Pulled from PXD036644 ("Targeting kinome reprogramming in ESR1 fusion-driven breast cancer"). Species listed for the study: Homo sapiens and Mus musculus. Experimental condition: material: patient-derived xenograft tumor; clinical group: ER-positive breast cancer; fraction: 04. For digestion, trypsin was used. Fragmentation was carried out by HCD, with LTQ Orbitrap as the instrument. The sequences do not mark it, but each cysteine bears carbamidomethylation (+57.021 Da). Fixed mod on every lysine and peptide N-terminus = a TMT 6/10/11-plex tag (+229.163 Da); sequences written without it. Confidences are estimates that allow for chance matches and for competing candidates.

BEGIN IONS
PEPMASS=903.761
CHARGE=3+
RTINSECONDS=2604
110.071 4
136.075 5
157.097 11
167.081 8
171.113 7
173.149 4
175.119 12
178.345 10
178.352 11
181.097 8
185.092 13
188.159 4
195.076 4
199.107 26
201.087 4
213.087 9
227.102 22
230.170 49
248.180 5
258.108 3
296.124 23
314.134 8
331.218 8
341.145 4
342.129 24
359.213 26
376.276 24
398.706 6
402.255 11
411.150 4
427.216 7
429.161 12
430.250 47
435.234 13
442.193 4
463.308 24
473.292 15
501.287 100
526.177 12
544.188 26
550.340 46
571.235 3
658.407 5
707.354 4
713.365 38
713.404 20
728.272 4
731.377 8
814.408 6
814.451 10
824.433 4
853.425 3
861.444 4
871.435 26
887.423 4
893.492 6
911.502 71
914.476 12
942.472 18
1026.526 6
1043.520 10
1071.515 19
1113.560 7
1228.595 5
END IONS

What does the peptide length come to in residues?
22 amino acid residues.

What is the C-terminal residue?
Lysine (K).

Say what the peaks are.
136.075 imm Y, 157.097 internal PS-CO, 167.081 internal PS-H2O, 171.113 internal PT-CO, 181.097 internal PT-H2O, 185.092 internal PS, 199.107 internal PT, 201.087 internal AE, 213.087 internal PD, 227.102 internal EP, 230.170 whole tag, 258.108 internal GAE, 296.124 internal PDT-H2O, 314.134 internal PDT, 331.218 a1, 342.129 internal PED, 359.213 b1, 376.276 y1, 402.255 a2, 429.161 internal SPED, 430.250 b2, 442.193 internal PDTGA, 463.308 y2, 473.292 a3, 501.287 b3, 544.188 internal PEDSD, 550.340 y3, 571.235 internal PDTGAE, 713.365 b5, 713.404 y4, 814.408 b6, 814.451 y5, 853.425 b7-H2O, 871.435 b7, 893.492 y6-H2O, 911.502 y6, 914.476 a8, 942.472 b8, 1026.526 y7, 1043.520 a9, 1071.515 b9, 1113.560 y8, 1228.595 y9

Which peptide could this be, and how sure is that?
1. EAAPDTGAEPSPEDSDPTYSSK | 99%

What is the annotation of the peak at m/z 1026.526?
mz=1026.526; ion=y7; description=the last 7 residues (DPTYSSK), charge 1+

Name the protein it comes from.
Cell cycle and apoptosis regulator protein 2 (Ccar2, Q8VDP4, Mus musculus), residues 288 to 309.

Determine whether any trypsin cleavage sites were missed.
No.

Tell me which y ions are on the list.
y1, y2, y3, y4, y5, y6, y7, y8 and y9.